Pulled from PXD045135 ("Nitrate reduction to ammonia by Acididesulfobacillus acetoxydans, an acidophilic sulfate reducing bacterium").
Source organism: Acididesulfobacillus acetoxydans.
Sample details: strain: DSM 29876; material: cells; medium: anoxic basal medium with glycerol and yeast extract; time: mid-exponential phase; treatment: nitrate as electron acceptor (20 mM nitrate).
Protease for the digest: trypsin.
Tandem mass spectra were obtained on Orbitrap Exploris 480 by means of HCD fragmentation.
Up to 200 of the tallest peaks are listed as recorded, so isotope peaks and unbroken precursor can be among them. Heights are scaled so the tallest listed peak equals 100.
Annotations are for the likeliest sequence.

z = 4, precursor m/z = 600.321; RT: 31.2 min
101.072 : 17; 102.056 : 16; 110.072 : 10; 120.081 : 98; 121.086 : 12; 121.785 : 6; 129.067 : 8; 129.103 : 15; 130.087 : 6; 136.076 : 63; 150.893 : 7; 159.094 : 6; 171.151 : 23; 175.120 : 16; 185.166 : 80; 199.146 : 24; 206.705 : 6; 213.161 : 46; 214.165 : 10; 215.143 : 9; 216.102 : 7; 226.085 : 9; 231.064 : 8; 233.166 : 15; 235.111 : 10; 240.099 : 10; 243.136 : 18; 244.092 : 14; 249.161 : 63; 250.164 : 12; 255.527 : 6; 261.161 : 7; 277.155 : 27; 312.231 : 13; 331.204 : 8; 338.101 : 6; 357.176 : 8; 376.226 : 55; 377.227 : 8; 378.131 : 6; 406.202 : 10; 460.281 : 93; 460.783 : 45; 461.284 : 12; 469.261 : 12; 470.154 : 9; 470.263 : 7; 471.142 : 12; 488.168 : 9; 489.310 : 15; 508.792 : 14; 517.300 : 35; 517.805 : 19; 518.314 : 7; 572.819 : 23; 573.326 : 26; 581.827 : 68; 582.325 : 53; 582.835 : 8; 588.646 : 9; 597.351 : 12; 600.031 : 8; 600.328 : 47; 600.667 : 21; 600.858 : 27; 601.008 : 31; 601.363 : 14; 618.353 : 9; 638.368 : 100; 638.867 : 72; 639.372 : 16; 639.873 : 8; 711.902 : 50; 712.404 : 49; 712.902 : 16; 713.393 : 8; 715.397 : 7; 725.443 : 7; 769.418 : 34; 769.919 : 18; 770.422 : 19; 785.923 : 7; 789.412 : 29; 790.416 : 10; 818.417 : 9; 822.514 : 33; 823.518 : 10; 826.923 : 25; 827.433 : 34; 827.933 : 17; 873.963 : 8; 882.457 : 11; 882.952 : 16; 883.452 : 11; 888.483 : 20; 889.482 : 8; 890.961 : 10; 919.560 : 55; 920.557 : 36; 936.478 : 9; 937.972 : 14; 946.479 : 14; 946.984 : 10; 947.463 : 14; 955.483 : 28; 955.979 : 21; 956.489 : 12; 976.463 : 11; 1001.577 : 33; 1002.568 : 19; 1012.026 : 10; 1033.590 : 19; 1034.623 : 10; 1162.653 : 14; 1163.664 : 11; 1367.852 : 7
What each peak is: [(101.072, "imm. Q"), (102.056, "imm. E"), (120.081, "imm. F"), (121.086, "imm. F isotope"), (136.076, "imm. Y"), (175.120, "y1"), (185.166, "a2"), (213.161, "b2"), (214.165, "b2 isotope"), (231.064, "internal-DD"), (233.166, "internal-FL-CO"), (243.136, "internal-IE"), (244.092, "internal-QD"), (249.161, "internal-LY-CO"), (250.164, "internal-LY-CO isotope"), (261.161, "internal-FL"), (277.155, "internal-LY"), (357.176, "internal-LEN"), (376.226, "b3"), (377.227, "b3 isotope"), (378.131, "internal-DDF"), (406.202, "internal-YIE"), (460.281, "y7++"), (460.783, "y7++ isotope"), (461.284, "y7++ 2nd isotope"), (469.261, "y3"), (470.263, "y3 isotope"), (488.168, "internal-EQDD"), (489.310, "b4"), (508.792, "y8-NH3++"), (517.300, "y8++"), (517.805, "y8++ isotope"), (572.819, "y9-H2O++"), (573.326, "y9-H2O++ isotope"), (581.827, "y9++"), (582.325, "y9++ isotope"), (597.351, "y4"), (618.353, "b5"), (638.368, "y10++"), (638.867, "y10++ isotope"), (639.372, "y10++ 2nd isotope"), (639.873, "y10++ 3rd isotope"), (711.902, "y11++"), (712.404, "y11++ isotope"), (712.902, "y11++ 2nd isotope"), (725.443, "y5"), (769.418, "y12++"), (769.919, "y12++ isotope"), (770.422, "y12++ 2nd isotope"), (818.417, "y13-NH3++"), (822.514, "y6"), (823.518, "y6 isotope"), (826.923, "y13++"), (882.457, "y14-NH3++"), (882.952, "y14-NH3++ isotope"), (883.452, "y14-NH3++ 2nd isotope"), (890.961, "y14++"), (919.560, "y7"), (920.557, "y7 isotope"), (946.479, "y15-H2O++"), (946.984, "y15-H2O++ isotope"), (955.483, "y15++"), (955.979, "y15++ isotope"), (956.489, "y15++ 2nd isotope"), (976.463, "b8"), (1012.026, "y16++"), (1033.590, "y8"), (1162.653, "y9"), (1163.664, "y9 isotope")]
Call: VLYIEQDDFLENPPKKFFR (0.99)
Modified residues: none
Elemental formula: C114H168N26O31
Calculated mass: 2397.2369 Da
Cleavages seen: 16 of 18
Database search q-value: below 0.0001
Protein's organism: Acididesulfobacillus acetoxydans
Stretches of unproven order: V1-L2